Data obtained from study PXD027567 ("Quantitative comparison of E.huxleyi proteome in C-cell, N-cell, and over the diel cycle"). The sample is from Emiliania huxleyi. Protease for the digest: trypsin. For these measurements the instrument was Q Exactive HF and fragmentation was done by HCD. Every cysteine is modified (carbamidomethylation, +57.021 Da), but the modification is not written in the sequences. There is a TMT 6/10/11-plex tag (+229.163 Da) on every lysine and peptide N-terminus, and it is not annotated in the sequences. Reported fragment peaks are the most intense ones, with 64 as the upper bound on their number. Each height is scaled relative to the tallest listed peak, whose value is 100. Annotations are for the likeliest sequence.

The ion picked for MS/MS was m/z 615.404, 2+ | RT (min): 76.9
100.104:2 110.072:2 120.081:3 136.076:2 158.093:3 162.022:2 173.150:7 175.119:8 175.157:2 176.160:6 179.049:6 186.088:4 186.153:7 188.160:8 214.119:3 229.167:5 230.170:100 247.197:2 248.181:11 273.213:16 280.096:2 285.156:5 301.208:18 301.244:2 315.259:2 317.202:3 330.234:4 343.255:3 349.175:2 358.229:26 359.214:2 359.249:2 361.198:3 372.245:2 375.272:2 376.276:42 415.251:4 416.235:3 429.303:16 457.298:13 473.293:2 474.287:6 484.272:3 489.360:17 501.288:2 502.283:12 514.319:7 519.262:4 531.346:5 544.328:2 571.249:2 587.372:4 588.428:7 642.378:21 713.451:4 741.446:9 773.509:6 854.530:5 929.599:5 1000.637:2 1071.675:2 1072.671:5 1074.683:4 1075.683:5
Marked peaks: 376.28 is y1 +K, 489.36 is y2 +I, 588.43 is y3 +V, 773.51 is y5 +GQ, 929.60 is y7 +GV, 301.21 is b1 +A, 358.23 is b2 +G, 457.30 is b3 +V, 514.32 is b4 +G, 642.38 is b5 +Q, 741.45 is b6 +V, 854.53 is b7 +I, 359.25 is y1-NH3, 273.21 is a1, 330.23 is a2, 429.30 is a3, 713.45 is a6, 158.09 is internal GQ-CO, 186.09 is internal GQ, 214.12 is internal GVG, 285.16 is internal VGQ, 230.17 is tag ion
Best match: AGVGQVIK
Posterior probability: 0.99
PTMs: only the fixed ones
Molecular formula: C50[13C]8H102N12[15N]2O14
Calculated monoisotopic mass: 1228.7909 Da
Share of listed intensity explained: 67%
Backbone bonds with an ion: 7 of 7
Source protein: peptidylprolyl isomerase (EMIHUDRAFT_445648, R1BY65)
Observed mass: 1228.793 Da
Order not shown by the fragments: none